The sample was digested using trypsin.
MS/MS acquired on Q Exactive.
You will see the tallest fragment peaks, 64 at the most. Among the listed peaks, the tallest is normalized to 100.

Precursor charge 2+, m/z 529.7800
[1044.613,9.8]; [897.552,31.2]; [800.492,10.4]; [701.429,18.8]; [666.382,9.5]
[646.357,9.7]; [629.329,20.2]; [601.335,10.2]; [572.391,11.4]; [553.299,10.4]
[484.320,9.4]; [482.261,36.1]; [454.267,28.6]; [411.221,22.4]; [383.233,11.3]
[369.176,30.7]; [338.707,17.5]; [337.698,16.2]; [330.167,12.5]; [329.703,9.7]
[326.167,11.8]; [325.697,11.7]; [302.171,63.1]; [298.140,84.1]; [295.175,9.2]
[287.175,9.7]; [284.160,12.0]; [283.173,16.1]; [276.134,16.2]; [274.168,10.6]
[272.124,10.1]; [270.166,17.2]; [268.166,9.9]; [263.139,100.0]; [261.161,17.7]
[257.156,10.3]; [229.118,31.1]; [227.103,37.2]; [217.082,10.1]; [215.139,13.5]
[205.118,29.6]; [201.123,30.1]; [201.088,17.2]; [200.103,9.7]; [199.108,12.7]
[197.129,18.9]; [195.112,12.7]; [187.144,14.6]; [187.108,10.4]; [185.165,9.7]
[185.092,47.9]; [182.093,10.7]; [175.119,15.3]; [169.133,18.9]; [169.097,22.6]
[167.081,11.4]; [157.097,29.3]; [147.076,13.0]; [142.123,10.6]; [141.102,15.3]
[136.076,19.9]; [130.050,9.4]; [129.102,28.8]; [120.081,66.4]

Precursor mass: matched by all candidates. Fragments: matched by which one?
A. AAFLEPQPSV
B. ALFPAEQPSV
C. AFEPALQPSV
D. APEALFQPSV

Answer D: APEALFQPSV. b and y ions matched in the spectrum: 3 for A, 3 for B, 3 for C and 7 for D.

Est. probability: 99%
Matched peaks:
m/z 120.081: Imm-F
m/z 141.102: a2
m/z 169.097: b2
m/z 187.108: y2-H2O
m/z 205.118: y2
m/z 284.160: y3-H2O
m/z 298.140: b3
m/z 302.171: y3
m/z 369.176: b4
m/z 411.221: internal PEAL
m/z 454.267: a5
m/z 482.261: b5
m/z 601.335: a6
m/z 629.329: b6